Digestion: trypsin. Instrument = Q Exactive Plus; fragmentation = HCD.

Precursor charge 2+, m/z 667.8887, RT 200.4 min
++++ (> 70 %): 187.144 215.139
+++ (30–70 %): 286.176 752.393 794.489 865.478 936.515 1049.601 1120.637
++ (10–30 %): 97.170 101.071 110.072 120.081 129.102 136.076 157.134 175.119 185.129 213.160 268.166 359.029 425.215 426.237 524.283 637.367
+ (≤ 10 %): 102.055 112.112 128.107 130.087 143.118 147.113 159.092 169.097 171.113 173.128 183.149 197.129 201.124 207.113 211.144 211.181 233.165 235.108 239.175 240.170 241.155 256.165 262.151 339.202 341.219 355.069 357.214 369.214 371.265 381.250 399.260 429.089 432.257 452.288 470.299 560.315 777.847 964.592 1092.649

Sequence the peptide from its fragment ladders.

Converting the precursor at m/z 667.8887 (2+) to neutral mass gives 1333.763 Da.

y ions in order from the C-terminus, measured from water plus a proton (19.018):
y1 175.119: +156.101 = R
y2 262.151: +87.032 = S
y3 425.215: +163.064 = Y
y4 524.283: +99.068 = V
y5 637.367: +113.084 = L/I
y6 752.393: +115.026 = D
y7 865.478: +113.085 = L/I
y8 936.515: +71.037 = A
y9 1049.601: +113.086 = L/I
y10 1120.637: +71.036 = A
Taking the last y ion from MH+ leaves 214.13 = a gap that fits L/I + T (order open)

b fragments, read from the N-terminus, starting with one proton (1.007):
b2 215.139: +214.132 = a gap that fits L/I + T (order open)
b3 286.176: +71.037 = A
b4 399.260: +113.084 = L/I
b5 470.299: +71.039 = A

These steps get as far as [gap 214.132]ALALDLVYSR, leaving the gaps open. Any L could be I.

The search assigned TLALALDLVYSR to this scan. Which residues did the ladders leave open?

214.132 Da is TL, whose residues add up to 214.132.
Its calculated mass is 1333.761 Da, and the precursor gives 1333.763.

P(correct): 99%
Peak labels: 175.119 = y1; 262.151 = y2; 425.215 = y3; 524.283 = y4; 637.367 = y5; 752.393 = y6; 865.478 = y7; 936.515 = y8; 1049.601 = y9; 1120.637 = y10; 215.139 = b2; 286.176 = b3; 399.260 = b4; 470.299 = b5; 197.129 = b2-18; 268.166 = b3-18; 381.250 = b4-18; 452.288 = b5-18; 187.144 = a2; 371.265 = a4; 157.134 = internal LA-28; 185.129 = internal LA; 213.160 = internal LV; 256.165 = internal ALA; 136.076 = immonium Y